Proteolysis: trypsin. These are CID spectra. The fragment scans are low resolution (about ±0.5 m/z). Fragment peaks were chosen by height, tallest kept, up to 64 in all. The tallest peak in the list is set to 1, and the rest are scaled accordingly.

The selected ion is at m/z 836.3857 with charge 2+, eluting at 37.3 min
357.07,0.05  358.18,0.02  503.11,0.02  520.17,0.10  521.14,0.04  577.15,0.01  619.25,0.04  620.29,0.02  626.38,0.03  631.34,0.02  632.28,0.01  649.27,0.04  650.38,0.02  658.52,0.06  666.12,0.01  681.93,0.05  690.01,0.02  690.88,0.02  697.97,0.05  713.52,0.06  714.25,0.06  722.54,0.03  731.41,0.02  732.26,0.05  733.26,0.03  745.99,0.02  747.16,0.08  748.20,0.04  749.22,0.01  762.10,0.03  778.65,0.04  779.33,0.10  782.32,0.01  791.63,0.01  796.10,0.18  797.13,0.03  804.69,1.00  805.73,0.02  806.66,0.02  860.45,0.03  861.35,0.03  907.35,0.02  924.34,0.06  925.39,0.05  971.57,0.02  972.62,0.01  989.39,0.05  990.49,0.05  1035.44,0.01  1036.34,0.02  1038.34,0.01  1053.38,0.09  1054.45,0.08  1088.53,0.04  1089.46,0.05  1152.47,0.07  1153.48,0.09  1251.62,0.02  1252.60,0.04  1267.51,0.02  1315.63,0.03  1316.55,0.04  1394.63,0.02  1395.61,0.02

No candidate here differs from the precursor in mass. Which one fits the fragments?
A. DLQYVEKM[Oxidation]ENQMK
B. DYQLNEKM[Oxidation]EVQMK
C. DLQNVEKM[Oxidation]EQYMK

Select A (DLQYVEKM[Oxidation]ENQMK). Matched b and y ions by option: 16 for A, 7 for B and 7 for C.

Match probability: 0.95
Fragment matches: b3 at 357.07 | b3 iso1 at 358.18 | b4 or y4 at 520.17 | b5 at 619.25 | y5 at 649.27 | y12^2 or y6-NH3 at 779.33 | y6 at 796.10 | y6 iso1 at 797.13 | y7 at 924.34 | y8 at 1053.38 | y10 at 1315.63